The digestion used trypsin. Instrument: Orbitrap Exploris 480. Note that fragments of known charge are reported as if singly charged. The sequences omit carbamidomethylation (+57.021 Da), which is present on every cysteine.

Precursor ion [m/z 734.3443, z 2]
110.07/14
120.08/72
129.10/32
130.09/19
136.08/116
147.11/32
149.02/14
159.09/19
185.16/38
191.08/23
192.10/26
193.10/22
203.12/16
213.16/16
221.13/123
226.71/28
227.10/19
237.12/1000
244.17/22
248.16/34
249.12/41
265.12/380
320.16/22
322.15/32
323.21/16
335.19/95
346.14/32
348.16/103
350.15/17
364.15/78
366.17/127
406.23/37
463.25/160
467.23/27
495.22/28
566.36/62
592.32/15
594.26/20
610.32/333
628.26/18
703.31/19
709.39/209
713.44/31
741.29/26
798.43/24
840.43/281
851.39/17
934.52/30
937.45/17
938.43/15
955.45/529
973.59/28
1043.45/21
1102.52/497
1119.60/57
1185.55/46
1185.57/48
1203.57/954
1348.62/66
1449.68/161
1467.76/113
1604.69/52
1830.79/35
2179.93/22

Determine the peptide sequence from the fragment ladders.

Precursor record: m/z 734.3443 | charge 2+ | neutral mass 1466.674 Da.

y series | from C-terminus | start H2O + H+ (19.018):
y1 147.11: +128.09 = K
y2 248.16: +101.05 = T
y3 335.19: +87.03 = S
y4 406.23: +71.04 = A
y5 463.25: +57.02 = G
y6 610.32: +147.07 = F
y7 709.39: +99.07 = V
y8 840.43: +131.04 = M
y9 955.45: +115.02 = D
y10 1102.52: +147.07 = F
y11 1203.57: +101.05 = T
The whole peptide (MH+) lies 264.11 above the last y ion, matching a gap that may be T + Y (this step gives no order)

The b ladder begins at 1.007 (a proton) and is read from the N-terminus:
b2 265.12: +264.11 = a gap that may be T + Y (this step gives no order)
b3 366.17: +101.05 = T
b5 628.26: +262.09 = a gap that may be D + F, or M + M (this step gives no order)

These steps get as far as (264.11 Da)TFDMVFGASTK, leaving the gaps open.

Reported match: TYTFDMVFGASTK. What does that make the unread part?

Gap 264.11 -> TY (264.111)
Total: 1466.675 Da calculated, 1466.674 Da from the precursor.

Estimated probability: 0.99
Annotated peaks: 237.12 is a2; 1203.57 is y11; 955.45 is y9; 1102.52 is y10; 265.12 is b2; 610.32 is y6; 840.43 is y8; 709.39 is y7; 463.25 is y5; 366.17 is b3; 221.13 is int. TF-CO; 136.08 is imm(Y); 348.16 is b3-H2O; 335.19 is y3; 364.15 is int. TFD; 120.08 is imm(F); 1348.62 is y12-H2O; 1185.57 is y11-H2O; 249.12 is int. TF; 406.23 is y4; 248.16 is y2; 346.14 is int. TFD-H2O; 147.11 is y1; 129.10 is y1-H2O; 741.29 is b6-H2O; 130.09 is y1-NH3; 628.26 is b5; 937.45 is y9-H2O; 938.43 is y9-NH3